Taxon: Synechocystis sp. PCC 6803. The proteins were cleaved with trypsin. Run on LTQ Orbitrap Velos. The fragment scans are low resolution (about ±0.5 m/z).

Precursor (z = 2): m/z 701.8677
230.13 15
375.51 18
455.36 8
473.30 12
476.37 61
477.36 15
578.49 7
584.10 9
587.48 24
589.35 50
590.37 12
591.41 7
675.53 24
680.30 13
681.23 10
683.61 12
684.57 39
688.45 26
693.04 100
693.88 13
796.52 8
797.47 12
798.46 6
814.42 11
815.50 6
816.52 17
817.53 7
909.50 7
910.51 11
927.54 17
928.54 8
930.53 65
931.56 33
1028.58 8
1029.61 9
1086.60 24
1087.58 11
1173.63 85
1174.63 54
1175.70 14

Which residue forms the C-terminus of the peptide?
R, arginine.

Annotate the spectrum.
* 230.13 = b2
* 455.36 = b5-H2O
* 473.30 = b5
* 476.37 = y4
* 477.36 = y4 iso1
* 578.49 = y11-H2O^2
* 587.48 = y11^2 or b6
* 589.35 = y5
* 590.37 = y5 iso1
* 688.45 = y6
* 693.04 = parent-H2O^2
* 796.52 = b8-H2O
* 797.47 = b8-NH3
* 814.42 = b8
* 815.50 = b8 iso1
* 816.52 = y7
* 817.53 = y7 iso1
* 909.50 = b9-H2O
* 910.51 = b9-NH3
* 927.54 = b9
* 928.54 = b9 iso1
* 930.53 = y8
* 931.56 = y8 iso1
* 1028.58 = b10
* 1029.61 = y9
* 1086.60 = y10
* 1087.58 = y10 iso1
* 1173.63 = y11
* 1174.63 = y11 iso1

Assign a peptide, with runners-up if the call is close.
TQSGVNQVLTAER, 99%

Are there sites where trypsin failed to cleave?
Count: 0.

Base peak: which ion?
m/z 693.04 is identified as parent-H2O^2, representing the whole peptide after loss of water.